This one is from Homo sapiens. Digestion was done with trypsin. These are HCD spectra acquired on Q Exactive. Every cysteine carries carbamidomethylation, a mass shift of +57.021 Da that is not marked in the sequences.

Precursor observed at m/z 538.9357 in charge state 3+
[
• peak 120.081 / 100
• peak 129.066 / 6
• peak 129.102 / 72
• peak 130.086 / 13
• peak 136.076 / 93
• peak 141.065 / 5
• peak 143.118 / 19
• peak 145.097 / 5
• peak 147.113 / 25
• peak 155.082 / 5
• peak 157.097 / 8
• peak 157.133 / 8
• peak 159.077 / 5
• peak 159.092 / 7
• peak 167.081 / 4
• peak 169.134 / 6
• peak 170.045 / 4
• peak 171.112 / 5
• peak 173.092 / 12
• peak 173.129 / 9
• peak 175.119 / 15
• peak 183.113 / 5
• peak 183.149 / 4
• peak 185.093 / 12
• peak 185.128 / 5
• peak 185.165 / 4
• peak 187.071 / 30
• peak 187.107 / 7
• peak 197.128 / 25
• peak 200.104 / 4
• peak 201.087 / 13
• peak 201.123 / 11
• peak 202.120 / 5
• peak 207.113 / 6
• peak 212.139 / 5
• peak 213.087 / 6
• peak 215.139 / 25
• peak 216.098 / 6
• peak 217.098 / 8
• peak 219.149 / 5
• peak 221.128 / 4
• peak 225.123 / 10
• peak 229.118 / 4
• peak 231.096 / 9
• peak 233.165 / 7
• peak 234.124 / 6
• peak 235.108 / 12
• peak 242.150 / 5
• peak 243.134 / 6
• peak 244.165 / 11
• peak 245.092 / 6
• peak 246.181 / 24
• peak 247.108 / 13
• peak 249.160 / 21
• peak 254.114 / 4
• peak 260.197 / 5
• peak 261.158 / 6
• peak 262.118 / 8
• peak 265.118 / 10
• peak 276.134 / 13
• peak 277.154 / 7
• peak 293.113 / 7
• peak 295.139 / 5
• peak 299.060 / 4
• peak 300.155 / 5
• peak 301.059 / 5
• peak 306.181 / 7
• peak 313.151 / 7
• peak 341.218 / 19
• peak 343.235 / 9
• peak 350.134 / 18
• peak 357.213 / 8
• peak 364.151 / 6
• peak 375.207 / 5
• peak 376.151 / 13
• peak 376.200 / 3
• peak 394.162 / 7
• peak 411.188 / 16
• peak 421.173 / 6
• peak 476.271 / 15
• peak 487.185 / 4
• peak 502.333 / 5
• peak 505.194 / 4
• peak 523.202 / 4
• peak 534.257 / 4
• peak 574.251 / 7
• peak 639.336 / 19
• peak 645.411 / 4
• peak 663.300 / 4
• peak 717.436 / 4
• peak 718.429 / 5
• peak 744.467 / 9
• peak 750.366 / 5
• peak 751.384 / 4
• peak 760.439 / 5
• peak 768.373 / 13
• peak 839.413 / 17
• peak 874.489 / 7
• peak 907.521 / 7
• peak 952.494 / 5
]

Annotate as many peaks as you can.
[(136.076, "imm Y"), (129.102, "y1-H2O"), (147.113, "y1"), (215.139, "a2"), (246.181, "y2"), (639.336, "y5"), (350.134, "int GEY"), (839.413, "y7"), (411.188, "b4-H2O"), (476.271, "y4"), (376.151, "int EYT-H2O"), (130.086, "y1-NH3"), (768.373, "y6"), (225.123, "b2-H2O"), (357.213, "y3-H2O"), (574.251, "b5-H2O"), (394.162, "int EYT"), (243.134, "b2"), (421.173, "int GEYA"), (364.151, "int EYA"), (952.494, "y8"), (300.155, "b3"), (750.366, "y6-H2O"), (663.300, "b6"), (523.202, "int EYTE")]

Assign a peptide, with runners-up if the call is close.
ELGEYALAEYTEVK
Confidence: confident, 99%

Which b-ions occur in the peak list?
b2, b3 and b6.

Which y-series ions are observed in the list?
y1, y2, y4, y5, y6, y7 and y8.

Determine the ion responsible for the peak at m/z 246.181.
The ion y2 gives the peak at m/z 246.181; it corresponds to the last 2 residues (VK), charge 1+.